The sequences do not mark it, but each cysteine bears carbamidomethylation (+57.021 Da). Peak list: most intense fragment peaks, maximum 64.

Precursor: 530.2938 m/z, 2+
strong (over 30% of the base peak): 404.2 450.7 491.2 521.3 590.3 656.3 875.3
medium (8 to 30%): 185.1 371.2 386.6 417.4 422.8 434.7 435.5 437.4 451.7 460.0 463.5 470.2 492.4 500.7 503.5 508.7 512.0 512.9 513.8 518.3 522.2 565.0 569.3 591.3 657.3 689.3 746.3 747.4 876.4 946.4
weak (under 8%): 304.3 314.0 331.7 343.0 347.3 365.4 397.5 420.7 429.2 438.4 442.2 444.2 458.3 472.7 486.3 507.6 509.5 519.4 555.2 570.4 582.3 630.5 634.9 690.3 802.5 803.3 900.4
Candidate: GSIIVVSGDGR (very high)
Molecular formula: C44H78N14O16 | Error: +1.0 ppm | Intensity explained: 37% | Source protein: phosphoglucomutase (alpha-D-glucose-1,6-bisphosphate-dependent) (KP509_27G009600, A0A8T2RF79) | Location: 53-63 | Observed mass: 1058.573 Da
Annotated peaks: 371.2 b4; 404.2 y4; 458.3 y9 2+; 470.2 b5; 491.2 y5; 521.3 precursor-H2O 2+; 569.3 b6; 570.4 b6 M+1; 590.3 y6; 591.3 y6 M+1; 656.3 b7; 657.3 b7 M+1; 689.3 y7; 690.3 y7 M+1; 802.5 y8

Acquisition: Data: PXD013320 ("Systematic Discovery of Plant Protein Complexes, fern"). The sample comes from Ceratopteris richardii. Sample conditions: run type: fraction series; material: frond extract; extract: native extract, size exclusion chromatography. Proteins were cut into peptides with trypsin. Instrument for these spectra: Orbitrap Fusion. Expect fragment mass errors of up to 0.5 m/z.